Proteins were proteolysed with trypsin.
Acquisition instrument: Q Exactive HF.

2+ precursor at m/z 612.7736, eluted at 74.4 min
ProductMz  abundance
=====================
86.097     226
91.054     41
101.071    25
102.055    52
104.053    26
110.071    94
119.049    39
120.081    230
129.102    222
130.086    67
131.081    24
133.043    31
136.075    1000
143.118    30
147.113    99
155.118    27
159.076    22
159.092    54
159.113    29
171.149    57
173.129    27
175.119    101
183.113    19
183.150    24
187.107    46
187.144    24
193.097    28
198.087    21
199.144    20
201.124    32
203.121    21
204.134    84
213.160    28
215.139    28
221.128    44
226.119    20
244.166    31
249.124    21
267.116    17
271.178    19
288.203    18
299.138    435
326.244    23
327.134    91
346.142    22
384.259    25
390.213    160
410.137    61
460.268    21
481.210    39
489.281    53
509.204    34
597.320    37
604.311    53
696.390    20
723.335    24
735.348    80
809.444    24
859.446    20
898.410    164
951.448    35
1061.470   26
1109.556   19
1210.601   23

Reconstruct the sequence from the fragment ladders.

Precursor m/z = 612.7736, charge = 2+, neutral mass = 1223.533 Da.

y ladder, starting at 19.018 for water plus a proton, read from the C-terminus:
y1 147.113: +128.095 = K
y2 204.134: +57.021 = G
y3 390.213: +186.079 = W
y4 489.281: +99.068 = V
y5 604.311: +115.030 = D
y6 735.348: +131.037 = M
y7 898.410: +163.062 = Y
y8 1061.470: +163.060 = Y
Subtract the last y ion from the whole peptide (MH+): 163.07 = Y

With a calculated mass of 1223.532 Da, YYYMDVWGK is the matched peptide.

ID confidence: 99%
Matched peaks: imm(M) (104.053), y1-H2O (129.102), y1-NH3 (130.086), imm(Y) (136.075), y1 (147.113), imm(W) (159.092), y2-NH3 (187.107), y2 (204.134), a2 (299.138), b2 (327.134), internal MDV (346.142), y3 (390.213), internal YMD (410.137), y4 (489.281), internal YMDV (509.204), y5 (604.311), y6 (735.348), y7 (898.410), y8 (1061.470)